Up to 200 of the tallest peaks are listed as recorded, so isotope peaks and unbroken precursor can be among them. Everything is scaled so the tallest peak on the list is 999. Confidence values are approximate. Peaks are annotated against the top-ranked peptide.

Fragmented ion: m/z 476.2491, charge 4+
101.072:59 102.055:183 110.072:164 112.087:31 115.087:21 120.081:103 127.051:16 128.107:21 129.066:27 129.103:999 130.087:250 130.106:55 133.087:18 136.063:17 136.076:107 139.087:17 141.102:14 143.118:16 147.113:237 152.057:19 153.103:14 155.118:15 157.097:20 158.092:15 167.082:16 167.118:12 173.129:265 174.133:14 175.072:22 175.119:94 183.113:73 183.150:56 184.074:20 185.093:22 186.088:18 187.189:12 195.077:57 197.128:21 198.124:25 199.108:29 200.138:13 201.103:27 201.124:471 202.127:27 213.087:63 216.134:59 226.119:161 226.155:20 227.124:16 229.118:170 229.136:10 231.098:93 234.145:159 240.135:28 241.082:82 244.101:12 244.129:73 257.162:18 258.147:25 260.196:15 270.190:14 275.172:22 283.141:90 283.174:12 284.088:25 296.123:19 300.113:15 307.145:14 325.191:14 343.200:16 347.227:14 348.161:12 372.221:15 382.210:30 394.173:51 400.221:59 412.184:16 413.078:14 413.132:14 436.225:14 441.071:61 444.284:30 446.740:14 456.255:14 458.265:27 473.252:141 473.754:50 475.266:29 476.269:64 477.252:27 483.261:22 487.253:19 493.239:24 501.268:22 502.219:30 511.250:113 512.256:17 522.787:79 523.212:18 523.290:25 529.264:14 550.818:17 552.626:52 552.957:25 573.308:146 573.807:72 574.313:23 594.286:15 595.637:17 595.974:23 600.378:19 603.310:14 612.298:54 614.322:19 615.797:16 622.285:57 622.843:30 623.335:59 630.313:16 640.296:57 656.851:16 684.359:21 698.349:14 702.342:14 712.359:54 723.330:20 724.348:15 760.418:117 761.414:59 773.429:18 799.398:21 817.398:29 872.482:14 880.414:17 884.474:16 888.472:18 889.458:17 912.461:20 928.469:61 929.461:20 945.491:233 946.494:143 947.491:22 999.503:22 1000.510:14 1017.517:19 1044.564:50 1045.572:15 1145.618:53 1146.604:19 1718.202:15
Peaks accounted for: 147.113 [y1+] | 234.145 [y2+] | 347.227 [y3+] | 444.284 [y4+] | 600.378 [y5+] | 760.418 [y6+] | 888.472 [y7+] | 945.491 [y8+] | 473.252 [y8++] | 1044.564 [y9+] | 522.787 [y9++] | 1145.618 [y10+] | 573.308 [y10++] | 622.843 [y11++] | 458.265 [y12+++] | 229.118 [b2+] | 129.103 [y1-H2O+] | 130.087 [y1-NH3+] | 216.134 [y2-H2O+] | 436.225 [y7-NH3++] | 928.469 [y8-NH3+] | 614.322 [y11-NH3++] | 640.296 [b6-H2O+] | 201.124 [a2+] | 240.135 [int(TVG-H2O)] | 258.147 [int(TVG)] | 343.200 [int(DKV)] | 400.221 [int(GDKV)] | 502.219 [int(GQC(cam)R)] | 101.072 [Q immonium] | 102.055 [E immonium] | 112.087 [R-NH3 immonium] | 130.106 [y1-H2O+ isotope] | 202.127 [a2+ isotope] | 473.754 [y8++ isotope] | 523.290 [y9++ isotope] | 573.807 [y10++ isotope] | 574.313 [y10++ 2nd isotope] | 946.494 [y8+ isotope] | 947.491 [y8+ 2nd isotope] | 1045.572 [y9+ isotope]
Call: VEEGDKVTVGQC(cam)RPLSK (confidence 99%)
Formula: C79H136N24O28S | Intensity explained: 54% | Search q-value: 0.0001 | Observed mass: 1900.967 Da

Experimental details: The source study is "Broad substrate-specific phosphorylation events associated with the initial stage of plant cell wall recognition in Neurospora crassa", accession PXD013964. Sample species: Neurospora crassa. Sample details: strain: FGSC 2489; genotype: wild type; medium: Vogel's salts, pre-grown on 2% sucrose; treatment: cellobiose; dose: 0.5%; time: 2 minute; extract: IMAC phosphopeptide enrichment. The sample was digested using trypsin. What were the spectra measured on? Q Exactive.